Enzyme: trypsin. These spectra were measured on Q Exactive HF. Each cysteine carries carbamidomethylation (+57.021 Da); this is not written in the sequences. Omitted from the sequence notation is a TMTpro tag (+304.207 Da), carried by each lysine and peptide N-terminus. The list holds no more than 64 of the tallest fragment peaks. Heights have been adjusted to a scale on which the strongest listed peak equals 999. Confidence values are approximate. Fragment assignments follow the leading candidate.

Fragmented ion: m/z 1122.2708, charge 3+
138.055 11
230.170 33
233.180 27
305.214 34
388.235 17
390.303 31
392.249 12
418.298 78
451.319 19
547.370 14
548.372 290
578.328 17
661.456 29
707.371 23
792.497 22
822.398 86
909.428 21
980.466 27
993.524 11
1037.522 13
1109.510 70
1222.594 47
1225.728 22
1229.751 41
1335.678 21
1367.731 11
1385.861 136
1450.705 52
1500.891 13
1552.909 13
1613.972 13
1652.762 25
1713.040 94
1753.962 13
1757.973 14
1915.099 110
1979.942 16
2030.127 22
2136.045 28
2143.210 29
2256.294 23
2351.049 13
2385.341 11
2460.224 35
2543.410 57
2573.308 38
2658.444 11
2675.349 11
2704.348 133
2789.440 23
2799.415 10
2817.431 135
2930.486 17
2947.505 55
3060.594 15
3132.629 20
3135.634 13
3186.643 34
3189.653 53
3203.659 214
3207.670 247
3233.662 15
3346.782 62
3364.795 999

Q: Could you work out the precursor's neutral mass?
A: Using (m/z − 1.00728) × 3, the mass is 3363.791 Da.

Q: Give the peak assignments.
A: precursor (3364.80); y2 (548.37); y9 (1385.86); b22 (2817.43); b21 (2704.35); y14 (1915.10); y12 (1713.04); b4 (822.40); b1 (418.30); b7 (1109.51); y20 (2543.41); y23 (2947.51); b10 (1450.71); b8 (1222.59); y8 (1229.75); b20 (2573.31); b19 (2460.22); cleaved tag (305.21); a1 (390.30); y3 (661.46); y16 (2143.21); b16 (2136.05); b6 (980.47); b12 (1652.76); b3 (707.37); y17 (2256.29); a22 (2789.44); y15 (2030.13); y4 (792.50); b5 (909.43); b9 (1335.68); y1 (451.32); y23-NH3 (2930.49); b2 (578.33); y4-NH3++ (388.24); b15 (1979.94); y11 (1613.97); y10 (1500.89); y21 (2658.44); y18 (2385.34); b22-H2O (2799.42)

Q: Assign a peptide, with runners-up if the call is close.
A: ICEDSAEILDSDVLDRPLNIMIPK
Chance of being right: 0.99
Other possibilities: none in contention

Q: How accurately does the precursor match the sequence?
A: Referenced to the computed m/z of 1122.2711, the error is -0.3 ppm.

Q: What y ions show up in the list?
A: y1, y2, y3, y4, y8, y9, y10, y11, y12, y14, y15, y16, y17, y18, y20, y21 and y23.

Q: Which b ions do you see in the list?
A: b1, b2, b3, b4, b5, b6, b7, b8, b9, b10, b12, b15, b16, b19, b20, b21 and b22.

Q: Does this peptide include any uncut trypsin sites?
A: There are none.